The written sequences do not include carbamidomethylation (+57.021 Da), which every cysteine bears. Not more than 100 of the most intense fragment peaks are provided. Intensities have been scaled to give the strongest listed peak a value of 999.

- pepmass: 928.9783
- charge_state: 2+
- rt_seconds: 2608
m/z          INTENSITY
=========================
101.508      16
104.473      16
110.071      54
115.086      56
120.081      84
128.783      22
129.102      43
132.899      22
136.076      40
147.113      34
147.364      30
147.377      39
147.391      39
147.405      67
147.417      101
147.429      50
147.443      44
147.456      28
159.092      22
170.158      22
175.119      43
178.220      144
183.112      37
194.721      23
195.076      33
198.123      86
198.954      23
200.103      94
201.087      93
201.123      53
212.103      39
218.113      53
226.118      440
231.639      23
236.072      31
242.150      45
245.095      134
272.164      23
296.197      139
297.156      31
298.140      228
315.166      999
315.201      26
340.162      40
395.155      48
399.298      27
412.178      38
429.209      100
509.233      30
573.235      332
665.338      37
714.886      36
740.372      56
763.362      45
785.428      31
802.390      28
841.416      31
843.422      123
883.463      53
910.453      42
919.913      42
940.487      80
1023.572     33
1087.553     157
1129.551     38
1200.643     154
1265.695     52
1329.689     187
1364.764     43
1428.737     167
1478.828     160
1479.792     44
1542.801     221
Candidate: VTLIQM[+15.9949]THFLEVNPQA
Estimated confidence: confident, 99%
Formula: C83H133N21O25S | Calculated monoisotopic mass: 1855.9502 Da | Precursor mass error: -4.4 ppm | Matched intensity: 63% | Bonds covered: 8 of 15 | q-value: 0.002 | Termini: one end was not made by the enzyme
Peak assignments: y2 at 218.113, y3 at 315.166, y4 at 429.209, b2 at 201.123, b8 at 940.487, b9 at 1087.553, b10 at 1200.643, b11 at 1329.689, b11 2+ at 665.338, b12 at 1428.737, b12 2+ at 714.886, b13 at 1542.801, y2-H2O at 200.103, y2-NH3 at 201.087, y3-H2O at 297.156, y3-NH3 at 298.140, y4-NH3 at 412.178, b2-H2O at 183.112, b3-H2O at 296.197, b7-H2O at 785.428, b9-CH4SO at 1023.572, b11-CH4SO at 1265.695, b12-CH4SO at 1364.764, int PQ-CO at 198.123, int NP at 212.103, int PQ at 226.118, int IQ at 242.150, int NPQ at 340.162, immonium H at 110.071, immonium F at 120.081

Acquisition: Sample details: run type: standard; material: synthetic tryptic peptide pool. MS/MS on Orbitrap Fusion ETD, fragmentation by HCD. The sample consists of synthetic peptides.